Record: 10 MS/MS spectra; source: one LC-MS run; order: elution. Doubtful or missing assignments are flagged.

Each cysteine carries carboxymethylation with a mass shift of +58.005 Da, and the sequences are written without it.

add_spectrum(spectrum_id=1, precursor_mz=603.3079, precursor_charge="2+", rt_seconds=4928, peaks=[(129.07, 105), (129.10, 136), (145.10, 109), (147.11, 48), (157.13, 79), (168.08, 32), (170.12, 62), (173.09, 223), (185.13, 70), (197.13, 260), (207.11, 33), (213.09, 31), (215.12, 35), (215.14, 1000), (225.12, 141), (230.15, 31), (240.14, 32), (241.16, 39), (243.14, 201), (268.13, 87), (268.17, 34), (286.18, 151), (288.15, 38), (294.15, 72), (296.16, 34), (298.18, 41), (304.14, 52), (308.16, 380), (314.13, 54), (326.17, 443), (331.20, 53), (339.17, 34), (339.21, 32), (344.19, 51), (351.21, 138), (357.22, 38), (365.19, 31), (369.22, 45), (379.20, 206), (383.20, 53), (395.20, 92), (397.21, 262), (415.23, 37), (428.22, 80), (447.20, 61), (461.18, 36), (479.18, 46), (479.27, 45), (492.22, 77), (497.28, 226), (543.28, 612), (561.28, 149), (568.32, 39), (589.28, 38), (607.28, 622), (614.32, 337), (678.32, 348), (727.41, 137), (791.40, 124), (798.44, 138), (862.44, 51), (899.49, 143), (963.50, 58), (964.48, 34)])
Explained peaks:
ion	m/z
y1 +K	147.11
y2 +M[Oxidation]	294.15
y3 +T	395.20
y5 +PS[Formyl]	607.28
y5++	304.14
y6 +A	678.32
y7 +L	791.40
y8 +A	862.44
y9 +T	963.50
b2 +EI	243.14
b3 +T	344.19
b4 +A	415.23
y1-H2O	129.10
y2-CH4SO	230.15
y3-CH4SO	331.20
y4-H2O	492.22
y5-CH4SO	543.28
y6-CH4SO	614.32
y8-CH4SO	798.44
y9-CH4SO	899.49
b2-H2O	225.12
b3-H2O	326.17
b4-H2O	397.21
a2	215.14
int. TA-CO	145.10
int. AL-CO	157.13
int. TA	173.09
int. AL	185.13
int. PS[Formyl]	213.09
int. ITA-H2O	268.17
int. ITA	286.18
int. PS[Formyl]T	314.13
int. TALA	357.22
Likeliest peptide: EITALAPS[Formyl]TM[Oxidation]K
ID confidence: 0.85
Runners-up: other (0.15)

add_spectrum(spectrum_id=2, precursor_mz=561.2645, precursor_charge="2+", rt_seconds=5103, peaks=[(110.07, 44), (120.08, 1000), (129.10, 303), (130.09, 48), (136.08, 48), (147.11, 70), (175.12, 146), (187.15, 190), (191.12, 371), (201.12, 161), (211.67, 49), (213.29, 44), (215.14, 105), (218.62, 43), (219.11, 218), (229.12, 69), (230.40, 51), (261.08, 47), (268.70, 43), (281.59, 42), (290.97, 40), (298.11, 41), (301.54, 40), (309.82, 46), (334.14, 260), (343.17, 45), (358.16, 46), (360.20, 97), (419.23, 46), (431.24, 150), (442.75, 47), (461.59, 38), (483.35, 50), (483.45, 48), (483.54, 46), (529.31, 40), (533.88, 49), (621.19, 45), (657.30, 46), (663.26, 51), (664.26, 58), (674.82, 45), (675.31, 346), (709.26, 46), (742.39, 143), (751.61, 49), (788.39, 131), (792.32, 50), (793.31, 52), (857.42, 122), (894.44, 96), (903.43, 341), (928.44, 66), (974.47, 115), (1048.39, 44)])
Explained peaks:
ion	m/z
y1 +R	175.12
y3 +AN	360.20
y4 +A	431.24
y6 +S[Formyl]E	675.31
y7 +L	788.39
y8 +D	903.43
y9 +A	974.47
b2 +FA	219.11
b3 +D	334.14
y3-NH3	343.17
y6-H2O	657.30
a2	191.12
int. DL-CO	201.12
int. DL	229.12
int. LS[Formyl]E	358.16
Imm-F	120.08
Likeliest peptide: FADLS[Formyl]EAANR
ID confidence: 0.90

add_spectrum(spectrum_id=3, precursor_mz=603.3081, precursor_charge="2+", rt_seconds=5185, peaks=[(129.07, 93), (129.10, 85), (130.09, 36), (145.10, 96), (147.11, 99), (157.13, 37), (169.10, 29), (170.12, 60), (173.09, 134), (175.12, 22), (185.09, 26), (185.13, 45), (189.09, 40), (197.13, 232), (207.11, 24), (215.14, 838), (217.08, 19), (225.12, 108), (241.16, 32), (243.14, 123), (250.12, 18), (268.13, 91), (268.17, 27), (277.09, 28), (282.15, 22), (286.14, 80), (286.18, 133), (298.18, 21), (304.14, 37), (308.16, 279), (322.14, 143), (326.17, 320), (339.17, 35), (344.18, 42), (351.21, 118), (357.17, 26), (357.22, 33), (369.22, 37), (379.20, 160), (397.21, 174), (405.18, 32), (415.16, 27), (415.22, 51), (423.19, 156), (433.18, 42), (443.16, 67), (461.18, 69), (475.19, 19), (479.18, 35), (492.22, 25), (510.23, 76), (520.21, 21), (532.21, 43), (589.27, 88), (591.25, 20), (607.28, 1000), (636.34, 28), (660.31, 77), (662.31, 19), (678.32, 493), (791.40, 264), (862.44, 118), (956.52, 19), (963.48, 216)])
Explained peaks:
ion	m/z
y1 +K	147.11
y3 +T[Formyl]M[Oxidation]	423.19
y4 +S	510.23
y5 +P	607.28
y5++	304.14
y6 +A	678.32
y7 +L	791.40
y8 +A	862.44
y9 +T	963.48
b2 +EI	243.14
b3 +T	344.18
b4 +A	415.22
y1-H2O	129.10
y1-NH3	130.09
y3-H2O	405.18
y4-H2O	492.22
y5-H2O	589.27
y6-H2O	660.31
b2-H2O	225.12
b3-H2O	326.17
b4-H2O	397.21
a2	215.14
int. TA-CO	145.10
int. AL-CO	157.13
int. AP	169.10
int. TA	173.09
int. PS	185.09
int. AL	185.13
int. ST[Formyl]-CO	189.09
int. ST[Formyl]	217.08
int. ITA-H2O	268.17
int. T[Formyl]M[Oxidation]	277.09
int. ITA	286.18
int. TALA	357.22
int. LAPS	369.22
int. PST[Formyl]M[Oxidation]	461.18
Likeliest peptide: EITALAPST[Formyl]M[Oxidation]K
ID confidence: 0.85
Runners-up: EITALAPS[Formyl]TM[Oxidation]K (0.05)

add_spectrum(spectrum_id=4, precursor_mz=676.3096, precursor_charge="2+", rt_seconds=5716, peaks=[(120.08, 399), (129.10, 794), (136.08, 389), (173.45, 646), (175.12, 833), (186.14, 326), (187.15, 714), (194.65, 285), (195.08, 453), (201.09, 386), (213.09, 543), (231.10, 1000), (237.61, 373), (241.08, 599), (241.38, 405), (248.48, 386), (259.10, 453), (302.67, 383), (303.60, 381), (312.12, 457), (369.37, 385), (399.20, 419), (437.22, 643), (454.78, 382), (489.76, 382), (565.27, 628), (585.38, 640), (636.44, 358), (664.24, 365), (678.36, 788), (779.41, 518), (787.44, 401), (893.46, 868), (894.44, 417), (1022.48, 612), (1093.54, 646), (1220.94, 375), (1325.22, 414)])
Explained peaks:
ion	m/z
y1 +R	175.12
y3 +S[Formyl]F	437.22
y4 +Q	565.27
y5 +L	678.36
y6 +T	779.41
y7 +N	893.46
y8 +E	1022.48
y9 +A	1093.54
b2 +EE	259.10
b2-H2O	241.08
b3-H2O	312.12
a2	231.10
int. EA	201.09
Imm-F	120.08
Likeliest peptide: EEAENTLQS[Formyl]FR
ID confidence: 0.90

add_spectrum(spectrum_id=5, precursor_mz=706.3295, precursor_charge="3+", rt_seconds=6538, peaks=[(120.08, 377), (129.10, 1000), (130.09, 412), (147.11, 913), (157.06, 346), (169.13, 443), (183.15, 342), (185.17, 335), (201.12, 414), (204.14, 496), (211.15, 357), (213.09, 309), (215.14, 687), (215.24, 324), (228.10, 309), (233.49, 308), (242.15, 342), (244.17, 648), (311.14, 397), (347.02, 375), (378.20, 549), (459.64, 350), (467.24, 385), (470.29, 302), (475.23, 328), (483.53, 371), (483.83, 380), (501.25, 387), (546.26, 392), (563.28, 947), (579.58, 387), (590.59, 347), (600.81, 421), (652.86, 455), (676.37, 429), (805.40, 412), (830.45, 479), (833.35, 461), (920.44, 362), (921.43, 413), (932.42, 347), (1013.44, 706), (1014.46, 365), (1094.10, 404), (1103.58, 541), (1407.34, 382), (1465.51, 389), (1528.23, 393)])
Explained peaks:
ion	m/z
y1 +K	147.11
y2 +G	204.14
y4 +SS	378.20
y6 +AN	563.28
y7 +I	676.37
y8 +E	805.40
y9 +D	920.44
b1 +[Formyl]-Q	157.06
b2 +A	228.10
b8	1013.44
y1-H2O	129.10
y1-NH3	130.09
y5-NH3	475.23
y6-NH3	546.26
Likeliest peptide: [Formyl]-QAQQERDELADEIANSSGK
ID confidence: 0.85
Runners-up: other (0.15)

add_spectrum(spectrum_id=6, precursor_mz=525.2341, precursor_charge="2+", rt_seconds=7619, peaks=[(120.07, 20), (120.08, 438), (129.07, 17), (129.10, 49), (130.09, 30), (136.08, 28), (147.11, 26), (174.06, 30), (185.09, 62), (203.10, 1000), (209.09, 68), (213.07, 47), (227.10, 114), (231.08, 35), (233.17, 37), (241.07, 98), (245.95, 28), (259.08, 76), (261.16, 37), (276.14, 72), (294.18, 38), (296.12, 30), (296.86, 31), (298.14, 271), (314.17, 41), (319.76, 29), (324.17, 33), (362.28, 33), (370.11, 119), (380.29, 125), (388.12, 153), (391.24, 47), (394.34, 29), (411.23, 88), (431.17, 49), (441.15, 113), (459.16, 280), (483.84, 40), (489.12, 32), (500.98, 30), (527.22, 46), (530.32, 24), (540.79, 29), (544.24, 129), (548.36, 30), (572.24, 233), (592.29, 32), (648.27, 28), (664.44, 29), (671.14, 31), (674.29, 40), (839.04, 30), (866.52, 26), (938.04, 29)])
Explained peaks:
ion	m/z
y2 +PS	203.10
b2 +CP	259.08
b3 +E	388.12
b4 +A	459.16
b5 +I	572.24
y2-H2O	185.09
b2-H2O	241.07
b3-H2O	370.11
b4-H2O	441.15
a2	231.08
a5	544.24
int. PE-H2O	209.09
int. PE	227.10
int. IF-CO	233.17
int. IF	261.16
int. FQ	276.14
int. PEA	298.14
int. EAI	314.17
int. PEAI	411.23
Imm-F	120.08
Likeliest peptide: CPEAIFQPS
ID confidence: 0.50
Runners-up: CPEALFQPS (0.50)

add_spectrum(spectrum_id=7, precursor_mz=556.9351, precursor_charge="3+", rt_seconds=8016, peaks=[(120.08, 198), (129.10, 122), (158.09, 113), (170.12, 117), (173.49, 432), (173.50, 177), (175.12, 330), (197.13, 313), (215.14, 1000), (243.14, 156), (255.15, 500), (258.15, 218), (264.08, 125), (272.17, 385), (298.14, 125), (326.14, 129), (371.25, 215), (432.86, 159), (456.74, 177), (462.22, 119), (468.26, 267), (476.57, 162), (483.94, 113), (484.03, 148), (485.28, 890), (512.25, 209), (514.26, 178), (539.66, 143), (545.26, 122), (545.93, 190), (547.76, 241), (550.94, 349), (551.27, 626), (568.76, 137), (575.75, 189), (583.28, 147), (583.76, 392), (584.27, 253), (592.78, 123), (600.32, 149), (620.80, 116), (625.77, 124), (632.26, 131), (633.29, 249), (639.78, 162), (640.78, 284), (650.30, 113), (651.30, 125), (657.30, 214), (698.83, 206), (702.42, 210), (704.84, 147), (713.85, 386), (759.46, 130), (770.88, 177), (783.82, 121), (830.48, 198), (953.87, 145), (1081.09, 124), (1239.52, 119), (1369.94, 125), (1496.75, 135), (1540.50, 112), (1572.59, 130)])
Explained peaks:
ion	m/z
y1 +R	175.12
y2 +P	272.17
y3 +V	371.25
y4 +N	485.28
y10++	592.78
y11++ +E	657.30
y12++ +L	713.85
b2 +EL	243.14
y1-NH3	158.09
y2-NH3	255.15
y4-NH3	468.26
y12-H2O++	704.84
a2	215.14
p-H2O+++	550.94
p-NH3+++	551.27
int. VP	197.13
Imm-F	120.08
Likeliest peptide: ELLEQISAFDNVPR with a calcium ion in place of two protons (+37.947 Da) (unlocalised)
ID confidence: 0.90

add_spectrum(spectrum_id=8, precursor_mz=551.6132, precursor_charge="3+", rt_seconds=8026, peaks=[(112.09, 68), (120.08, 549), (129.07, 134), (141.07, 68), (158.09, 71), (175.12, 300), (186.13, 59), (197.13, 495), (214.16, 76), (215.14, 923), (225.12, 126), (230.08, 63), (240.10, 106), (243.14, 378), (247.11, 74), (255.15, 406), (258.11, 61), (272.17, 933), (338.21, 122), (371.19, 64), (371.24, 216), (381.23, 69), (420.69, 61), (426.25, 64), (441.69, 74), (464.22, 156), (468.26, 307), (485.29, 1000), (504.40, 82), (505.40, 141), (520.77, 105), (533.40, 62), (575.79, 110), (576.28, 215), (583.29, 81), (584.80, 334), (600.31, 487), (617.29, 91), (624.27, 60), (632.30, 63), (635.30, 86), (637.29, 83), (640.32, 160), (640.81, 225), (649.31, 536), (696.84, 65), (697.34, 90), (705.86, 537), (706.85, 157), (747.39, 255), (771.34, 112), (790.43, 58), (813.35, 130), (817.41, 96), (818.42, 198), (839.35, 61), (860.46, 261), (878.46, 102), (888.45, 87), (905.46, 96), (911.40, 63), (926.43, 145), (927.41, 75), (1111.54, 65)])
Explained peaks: -
Likeliest peptide: unknown

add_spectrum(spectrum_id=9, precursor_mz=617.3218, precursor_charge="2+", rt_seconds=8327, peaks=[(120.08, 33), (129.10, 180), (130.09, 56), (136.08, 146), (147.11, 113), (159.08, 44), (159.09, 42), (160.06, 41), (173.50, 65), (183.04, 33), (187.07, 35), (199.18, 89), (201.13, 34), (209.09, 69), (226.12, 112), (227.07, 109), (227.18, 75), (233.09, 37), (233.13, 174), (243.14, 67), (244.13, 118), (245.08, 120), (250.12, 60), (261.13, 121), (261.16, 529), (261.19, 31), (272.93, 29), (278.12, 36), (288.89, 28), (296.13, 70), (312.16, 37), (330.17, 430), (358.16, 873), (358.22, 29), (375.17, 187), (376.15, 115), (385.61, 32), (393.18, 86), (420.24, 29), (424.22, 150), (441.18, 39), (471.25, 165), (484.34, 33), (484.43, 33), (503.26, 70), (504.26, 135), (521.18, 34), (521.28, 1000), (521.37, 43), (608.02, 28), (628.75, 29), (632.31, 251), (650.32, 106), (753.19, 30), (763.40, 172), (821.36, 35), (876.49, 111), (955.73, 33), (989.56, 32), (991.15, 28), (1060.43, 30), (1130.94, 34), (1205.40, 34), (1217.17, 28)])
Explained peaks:
ion	m/z
y1 +K	147.11
y2 +N	261.16
y3 +Y	424.22
y4 +P	521.28
y5 +E	650.32
y6 +L	763.40
y7 +L	876.49
y8 +L	989.56
b2 +[Formyl]-TD	245.08
b3 +L	358.16
b4 +L	471.25
y1-H2O	129.10
y1-NH3	130.09
y2-NH3	244.13
y4-H2O	503.26
y5-H2O	632.31
b2-H2O	227.07
a3	330.17
int. LL-CO	199.18
int. LL	227.18
int. PY-CO	233.13
int. YN-CO	250.12
int. PY	261.13
int. YN	278.12
int. PYN	375.17
Imm-Y	136.08
Likeliest peptide: [Formyl]-TDLLLEPYNK
ID confidence: 0.90

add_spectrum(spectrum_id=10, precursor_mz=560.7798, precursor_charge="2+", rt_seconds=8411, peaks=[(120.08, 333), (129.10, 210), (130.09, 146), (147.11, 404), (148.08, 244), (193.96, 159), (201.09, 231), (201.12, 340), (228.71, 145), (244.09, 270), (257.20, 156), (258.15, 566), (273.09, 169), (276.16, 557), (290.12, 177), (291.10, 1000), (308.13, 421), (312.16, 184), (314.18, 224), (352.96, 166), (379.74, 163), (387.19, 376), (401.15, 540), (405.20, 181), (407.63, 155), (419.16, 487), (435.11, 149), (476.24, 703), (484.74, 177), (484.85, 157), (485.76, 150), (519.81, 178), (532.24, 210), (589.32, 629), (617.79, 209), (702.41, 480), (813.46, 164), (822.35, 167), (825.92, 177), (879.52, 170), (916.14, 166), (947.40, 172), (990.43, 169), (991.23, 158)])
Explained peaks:
ion	m/z
y1 +K	147.11
y2 +E	276.16
y3 +E	405.20
y4 +A	476.24
y5 +L	589.32
y6 +L	702.41
b2 +[Formyl]-FD	291.10
b3 +Q	419.16
b4 +L	532.24
y1-H2O	129.10
y1-NH3	130.09
y2-H2O	258.15
y3-H2O	387.19
b2-H2O	273.09
b3-H2O	401.15
a1	148.08
int. AE	201.09
int. DQ	244.09
int. LAE	314.18
Imm-F	120.08
Likeliest peptide: [Formyl]-FDQLLAEEK
ID confidence: 0.90

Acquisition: organism=Homo sapiens. BioID proximity labelling in immortalized human podocytes with BirA-tagged RhoA, Rac1 and Cdc42 baits. Baits cover wild-type, nucleotide-free and constitutively active forms to map interactors of each nucleotide state. Sample conditions: material: immortalized podocytes, streptavidin pulldown; treatment: BioID bait Cdc42; genotype: nucleotide-free mutant. The peptides come from proteins digested with trypsin. For these measurements the instrument was Orbitrap Fusion.